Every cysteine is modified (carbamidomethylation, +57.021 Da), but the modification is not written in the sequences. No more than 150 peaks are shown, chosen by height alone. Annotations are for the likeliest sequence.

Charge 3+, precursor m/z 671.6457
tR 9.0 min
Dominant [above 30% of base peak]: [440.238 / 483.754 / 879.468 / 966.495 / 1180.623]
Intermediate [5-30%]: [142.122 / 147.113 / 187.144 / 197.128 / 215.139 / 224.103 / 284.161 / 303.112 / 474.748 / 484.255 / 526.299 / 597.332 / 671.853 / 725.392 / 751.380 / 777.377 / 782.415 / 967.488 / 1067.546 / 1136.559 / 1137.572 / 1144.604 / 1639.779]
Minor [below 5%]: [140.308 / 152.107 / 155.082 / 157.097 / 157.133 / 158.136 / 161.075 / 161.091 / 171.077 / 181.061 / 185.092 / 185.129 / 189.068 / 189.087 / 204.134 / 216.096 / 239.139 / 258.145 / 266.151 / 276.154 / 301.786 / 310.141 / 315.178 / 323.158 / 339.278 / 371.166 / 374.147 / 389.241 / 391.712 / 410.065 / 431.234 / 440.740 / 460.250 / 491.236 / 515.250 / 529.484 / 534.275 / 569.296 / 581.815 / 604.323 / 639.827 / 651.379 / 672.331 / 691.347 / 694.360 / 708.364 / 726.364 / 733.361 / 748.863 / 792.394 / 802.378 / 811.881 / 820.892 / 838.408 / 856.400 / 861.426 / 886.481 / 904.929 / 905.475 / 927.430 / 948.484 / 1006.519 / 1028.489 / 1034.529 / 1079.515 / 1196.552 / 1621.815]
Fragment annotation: y1 = 147.113 | y2 = 204.134 | y5 = 460.250 | y7 = 694.360 | y8 = 751.380 | y12 = 1136.559 | y18 = 1639.779 | b2 = 189.068 | b3 = 303.112 | b4 = 374.147 | y18-NH3²⁺ = 811.881 | a2 = 161.075 | y12 iso1 = 1137.572
Best hit: GMNASGGSSQGLSQGPHAGQGK - fairly high, 90%
Mods: none
Molecular formula: C79H129N29O31S
Explained intensity: 11%
Cleavages seen: 9 of 21
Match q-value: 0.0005
Taxon: Sordaria macrospora
Observed mass: 2011.915 Da
Order taken from the database: G1-M2, S5-Q10, G11-Q14, P16-H17, A18-Q20

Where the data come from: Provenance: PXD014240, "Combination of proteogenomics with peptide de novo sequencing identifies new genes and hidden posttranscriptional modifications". Species of origin: Sordaria macrospora. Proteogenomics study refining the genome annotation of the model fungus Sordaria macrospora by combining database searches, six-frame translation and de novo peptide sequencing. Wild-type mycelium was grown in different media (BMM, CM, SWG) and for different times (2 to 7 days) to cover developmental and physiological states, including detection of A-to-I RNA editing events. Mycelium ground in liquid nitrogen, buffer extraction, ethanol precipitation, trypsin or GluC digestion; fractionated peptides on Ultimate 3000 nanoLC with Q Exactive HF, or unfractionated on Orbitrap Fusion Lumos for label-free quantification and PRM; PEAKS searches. Sample conditions: strain: R19027 (wild type); genotype: wild type; genome: PRJNA391581; material: mycelium; time: 7 days; medium: BMM liquid medium; method: trypsin digestion, pH 8. Digest: trypsin.